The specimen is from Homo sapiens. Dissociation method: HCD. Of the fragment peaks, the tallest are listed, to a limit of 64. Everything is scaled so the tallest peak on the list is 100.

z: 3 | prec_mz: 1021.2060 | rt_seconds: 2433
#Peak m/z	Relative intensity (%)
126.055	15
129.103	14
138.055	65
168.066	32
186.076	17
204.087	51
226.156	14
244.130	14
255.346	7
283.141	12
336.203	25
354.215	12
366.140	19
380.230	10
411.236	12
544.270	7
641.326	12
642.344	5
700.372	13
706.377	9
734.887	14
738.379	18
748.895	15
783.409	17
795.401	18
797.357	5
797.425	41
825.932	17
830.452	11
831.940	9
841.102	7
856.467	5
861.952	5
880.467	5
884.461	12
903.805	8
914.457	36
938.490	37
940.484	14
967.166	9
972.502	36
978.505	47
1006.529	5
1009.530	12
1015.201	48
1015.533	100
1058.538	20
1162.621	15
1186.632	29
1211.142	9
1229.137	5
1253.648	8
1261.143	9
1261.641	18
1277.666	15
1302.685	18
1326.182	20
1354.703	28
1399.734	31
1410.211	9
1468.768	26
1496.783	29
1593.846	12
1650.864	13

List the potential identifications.
KPQGPPPQGGNKPQGPPPPGKPQGPPPQGDK
P(correct): 0.99

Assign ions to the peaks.
129.10 y1-H2O | 226.16 b2 | 244.13 y2-H2O | 283.14 internal PQG | 336.20 b3-H2O | 354.22 b3 | 380.23 internal PPGK | 411.24 b4 | 544.27 y5 | 641.33 y6 | 642.34 b13++ | 700.37 y14++ | 706.38 b14++ | 734.89 b15++ | 738.38 y7 | 748.90 y15++ | 783.41 b16++ | 795.40 y8 | 797.43 y16++ | 825.93 y17++ | 830.45 b8 | 831.94 b17++ | 880.47 b18++ | 938.49 y19++ | 978.51 y30+++ | 1015.20 p-H2O+++ | 1015.53 p-NH3+++ | 1058.54 b11 | 1162.62 b24++ | 1186.63 b12 | 1211.14 b25++ | 1229.14 y25++ | 1277.67 y26++ | 1302.69 y13 | 1326.18 y27++ | 1354.70 y28++ | 1399.73 y14 | 1410.21 y29-NH3++ | 1468.77 b15 | 1496.78 y15 | 1593.85 y16 | 1650.86 y17